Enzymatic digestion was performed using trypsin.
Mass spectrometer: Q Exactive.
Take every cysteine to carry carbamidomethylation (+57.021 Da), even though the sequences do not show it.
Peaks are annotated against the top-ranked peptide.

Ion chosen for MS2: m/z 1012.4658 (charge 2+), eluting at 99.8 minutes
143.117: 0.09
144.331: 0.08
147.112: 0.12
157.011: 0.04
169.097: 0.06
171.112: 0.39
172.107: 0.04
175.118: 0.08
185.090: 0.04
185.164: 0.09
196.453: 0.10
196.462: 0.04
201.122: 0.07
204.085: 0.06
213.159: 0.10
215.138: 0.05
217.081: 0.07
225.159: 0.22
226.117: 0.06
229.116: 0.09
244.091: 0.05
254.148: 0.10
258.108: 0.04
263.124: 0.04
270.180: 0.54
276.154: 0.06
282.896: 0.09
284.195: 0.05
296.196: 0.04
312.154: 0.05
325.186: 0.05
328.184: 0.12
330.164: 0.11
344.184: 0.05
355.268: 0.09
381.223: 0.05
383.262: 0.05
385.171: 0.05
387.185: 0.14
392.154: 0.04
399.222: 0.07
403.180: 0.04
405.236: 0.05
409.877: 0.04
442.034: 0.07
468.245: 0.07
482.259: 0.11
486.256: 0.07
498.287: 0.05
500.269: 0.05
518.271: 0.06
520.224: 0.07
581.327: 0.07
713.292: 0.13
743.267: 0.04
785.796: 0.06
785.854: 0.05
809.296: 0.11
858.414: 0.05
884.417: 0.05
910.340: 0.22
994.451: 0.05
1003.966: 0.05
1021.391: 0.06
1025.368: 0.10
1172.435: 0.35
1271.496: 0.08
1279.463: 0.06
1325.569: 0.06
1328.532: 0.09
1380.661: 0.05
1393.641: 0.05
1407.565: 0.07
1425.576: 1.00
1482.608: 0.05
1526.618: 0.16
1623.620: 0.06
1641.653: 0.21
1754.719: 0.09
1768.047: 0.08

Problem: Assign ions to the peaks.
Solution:
- 147.112: y_1 +K
- 276.154: y_2 +E
- 520.224: y_4 +DE
- 809.296: y_6 +CE
- 910.340: y_7 +T
- 1025.368: y_8 +D
- 1172.435: y_9 +F
- 1271.496: y_10 +V
- 1328.532: y_11 +G
- 1425.576: y_12 +P
- 713.292: y_12^2+
- 1526.618: y_13 +T
- 1641.653: y_14 +D
- 1754.719: y_15 +I
- 171.112: b_2 +VA
- 270.180: b_3 +V
- 383.262: b_4 +I
- 498.287: b_5 +D
- 387.185: y_3-18
- 1407.565: y_12-18
- 1623.620: y_14-18
- 581.327: b_6-18
- 143.117: a_2
- 355.268: a_4
- 185.164: internal-VI-28
- 201.122: internal-ID-28
- 213.159: internal-VI
- 217.081: internal-DT
- 229.116: internal-ID
- 254.148: internal-PGV
- 284.195: internal-AVI
- 312.154: internal-IDT-18
- 328.184: internal-VID
- 330.164: internal-IDT
- 399.222: internal-AVID

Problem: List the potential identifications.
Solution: VAVIDTPGVFDTCEDEEK (very strong)

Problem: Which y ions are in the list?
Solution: y1, y2, y4, y6, y7, y8, y9, y10, y11, y12, y13, y14 and y15.

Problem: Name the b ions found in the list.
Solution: b2, b3, b4 and b5.

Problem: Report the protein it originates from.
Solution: AIG1-type G domain-containing protein (A0A671X3B5), residues 68 to 85; it is shared, with other genes numbering 2.

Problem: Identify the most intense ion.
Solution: m/z 1425.576 is y_12: the last 12 residues (PGVFDTCEDEEK), charge 1+.